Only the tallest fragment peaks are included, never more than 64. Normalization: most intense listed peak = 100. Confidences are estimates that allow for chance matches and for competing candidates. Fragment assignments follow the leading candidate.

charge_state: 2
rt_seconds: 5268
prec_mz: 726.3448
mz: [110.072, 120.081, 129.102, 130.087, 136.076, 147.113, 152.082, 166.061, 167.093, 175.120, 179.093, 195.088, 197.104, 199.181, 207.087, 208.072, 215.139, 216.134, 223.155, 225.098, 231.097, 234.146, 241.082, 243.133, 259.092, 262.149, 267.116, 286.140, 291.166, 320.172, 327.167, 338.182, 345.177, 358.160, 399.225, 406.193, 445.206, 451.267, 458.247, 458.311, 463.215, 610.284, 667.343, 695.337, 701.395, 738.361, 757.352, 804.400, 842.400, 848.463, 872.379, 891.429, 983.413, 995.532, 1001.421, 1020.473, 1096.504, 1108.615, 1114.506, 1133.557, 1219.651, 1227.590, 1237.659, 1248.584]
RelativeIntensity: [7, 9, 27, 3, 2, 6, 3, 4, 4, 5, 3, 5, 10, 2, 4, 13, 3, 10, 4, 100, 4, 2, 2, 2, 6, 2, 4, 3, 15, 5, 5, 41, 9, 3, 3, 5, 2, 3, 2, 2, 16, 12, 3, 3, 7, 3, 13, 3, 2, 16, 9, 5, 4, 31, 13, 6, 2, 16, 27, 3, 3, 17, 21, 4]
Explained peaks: 110.072 imm H; 120.081 imm F; 129.102 y1-18; 130.087 y1-17; 147.113 y1; 197.104 a2; 207.087 b2-18; 215.139 internal-IE-28; 216.134 y2-18; 225.098 b2; 234.146 y2; 243.133 internal-IE; 291.166 y3; 320.172 b3-18; 338.182 b3; 358.160 internal-IED; 406.193 y4; 445.206 y5-18; 451.267 b4; 463.215 y5; 610.284 y6; 695.337 b6; 757.352 y7; 842.400 b7; 872.379 y8; 983.413 y9-18; 1001.421 y9; 1096.504 y10-18; 1114.506 y10; 1227.590 y11
Peptide matches: {"SHIIEDFFGDGSK": "high"}
Molecular formula: C65H94N16O22
Calculated monoisotopic mass: 1450.6729 Da
Error: +1.5 ppm
Share of listed intensity explained: 64%
Protein's organism: Helicobacter cinaedi
Probably mixed in: EEITTEGGLDIESHYESIR/3 at m/z 726.68, with 175.120 y1; 259.092 b2; 667.343 y5; 804.400 y6; 891.429 y7; 1020.473 y8; 1133.557 y9; 1248.584 y10

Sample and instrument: The material is from Helicobacter cinaedi CCUG 18818 = ATCC BAA-847. Sample details: strain: ATCC BAA-847. Digestion protease: trypsin. MS instrument: Q Exactive HF.